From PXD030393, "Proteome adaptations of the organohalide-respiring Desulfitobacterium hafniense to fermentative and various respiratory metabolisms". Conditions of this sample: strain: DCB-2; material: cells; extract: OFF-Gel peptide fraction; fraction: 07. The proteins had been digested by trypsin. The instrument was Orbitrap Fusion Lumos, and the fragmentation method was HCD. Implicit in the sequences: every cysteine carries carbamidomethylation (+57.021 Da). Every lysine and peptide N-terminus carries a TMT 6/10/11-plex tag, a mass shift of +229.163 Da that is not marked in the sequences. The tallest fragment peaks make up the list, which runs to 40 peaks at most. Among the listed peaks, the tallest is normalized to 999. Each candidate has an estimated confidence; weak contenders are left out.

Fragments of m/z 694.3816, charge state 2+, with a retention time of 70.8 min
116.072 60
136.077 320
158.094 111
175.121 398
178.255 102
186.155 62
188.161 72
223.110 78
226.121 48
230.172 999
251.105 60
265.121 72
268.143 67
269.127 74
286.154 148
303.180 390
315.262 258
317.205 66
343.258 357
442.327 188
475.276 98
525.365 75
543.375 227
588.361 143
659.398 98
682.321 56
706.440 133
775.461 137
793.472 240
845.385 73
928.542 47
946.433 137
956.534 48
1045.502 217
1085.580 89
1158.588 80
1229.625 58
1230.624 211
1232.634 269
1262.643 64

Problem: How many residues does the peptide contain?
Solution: The peptide is 9 residues long.

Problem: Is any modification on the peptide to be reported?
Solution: None.

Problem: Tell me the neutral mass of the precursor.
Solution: The calculation (m/z − 1.00728) × 2 returns 1386.749 Da.

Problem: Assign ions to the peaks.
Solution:
175.121 → y1
303.180 → y2
682.321 → y5
845.385 → y6
946.433 → y7
1045.502 → y8
343.258 → b1
442.327 → b2
543.375 → b3
706.440 → b4
793.472 → b5
956.534 → b6
1085.580 → b7
158.094 → y1-NH3
286.154 → y2-NH3
525.365 → b3-H2O
775.461 → b5-H2O
315.262 → a1
928.542 → a6
223.110 → internal YS-CO
251.105 → internal YS
265.121 → internal TY
136.077 → Imm-Y
230.172 → tag ion

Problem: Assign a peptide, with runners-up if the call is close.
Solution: IVTYSYEQR, 99%